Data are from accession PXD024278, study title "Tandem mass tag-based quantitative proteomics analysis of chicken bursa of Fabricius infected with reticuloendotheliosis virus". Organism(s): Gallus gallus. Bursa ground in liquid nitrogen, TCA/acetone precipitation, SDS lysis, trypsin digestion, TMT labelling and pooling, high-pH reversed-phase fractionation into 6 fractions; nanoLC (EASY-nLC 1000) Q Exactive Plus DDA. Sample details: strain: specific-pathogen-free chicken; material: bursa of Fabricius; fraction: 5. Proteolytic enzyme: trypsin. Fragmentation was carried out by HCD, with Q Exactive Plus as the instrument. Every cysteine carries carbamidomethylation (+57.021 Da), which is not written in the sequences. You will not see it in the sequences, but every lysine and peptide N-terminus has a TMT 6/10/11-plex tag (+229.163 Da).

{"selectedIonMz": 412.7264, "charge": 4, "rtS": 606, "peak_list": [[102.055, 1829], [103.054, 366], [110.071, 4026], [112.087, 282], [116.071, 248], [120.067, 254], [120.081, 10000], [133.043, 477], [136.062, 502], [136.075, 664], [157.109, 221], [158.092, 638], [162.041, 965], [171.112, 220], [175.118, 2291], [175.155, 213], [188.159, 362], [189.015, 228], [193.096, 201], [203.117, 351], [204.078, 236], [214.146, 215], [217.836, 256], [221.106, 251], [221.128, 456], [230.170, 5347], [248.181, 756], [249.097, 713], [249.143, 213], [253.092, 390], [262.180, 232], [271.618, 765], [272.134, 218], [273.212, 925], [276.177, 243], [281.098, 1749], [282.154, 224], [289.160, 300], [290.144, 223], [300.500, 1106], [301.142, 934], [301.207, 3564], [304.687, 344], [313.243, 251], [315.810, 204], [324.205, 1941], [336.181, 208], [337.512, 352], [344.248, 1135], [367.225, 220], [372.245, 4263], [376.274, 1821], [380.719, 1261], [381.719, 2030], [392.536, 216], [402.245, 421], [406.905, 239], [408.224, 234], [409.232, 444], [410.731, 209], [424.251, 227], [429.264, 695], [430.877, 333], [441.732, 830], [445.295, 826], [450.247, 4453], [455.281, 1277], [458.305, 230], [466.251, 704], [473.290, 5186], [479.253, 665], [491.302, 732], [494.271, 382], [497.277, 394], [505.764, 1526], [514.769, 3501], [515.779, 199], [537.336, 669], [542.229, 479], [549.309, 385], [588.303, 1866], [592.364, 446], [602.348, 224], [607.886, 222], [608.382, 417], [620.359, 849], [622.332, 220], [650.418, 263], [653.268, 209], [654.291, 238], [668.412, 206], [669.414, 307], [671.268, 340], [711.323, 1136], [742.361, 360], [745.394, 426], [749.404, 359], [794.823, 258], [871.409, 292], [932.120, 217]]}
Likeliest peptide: AATFEHDRDK
Estimated confidence: confident, 99%
Not ruled out: none close
Elemental formula: C66[13C]8H116N18[15N]2O22; Calculated mass: 1646.8782 Da; Error: -1.0 ppm; Explained intensity: 67%; Bonds covered: 9 of 9; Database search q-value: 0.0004; Organism: Gallus gallus; Neutral mass: 1646.876 Da; Residues the ladder does not order: none
Fragment assignments:
ion	m/z
immonium E	102.055
immonium H	110.071
immonium R-NH3	112.087
immonium F	120.081
whole tag	230.170
internal HD	253.092
internal DR	272.134
a1+	273.212
y5+++	300.500
b1+	301.207
y3++	324.205
a2+	344.248
b2+	372.245
y1+	376.274
y4++	381.719
y7+++	392.536
precursor-H2O++++	408.224
y5-NH3++	441.732
a3+	445.295
y5++	450.247
b3-H2O+	455.281
b3+	473.290
y2+	491.302
y6-H2O++	505.764
y6++	514.769
y7++	588.303
a4+	592.364
b4-H2O+	602.348
b4+	620.359
b5+	749.404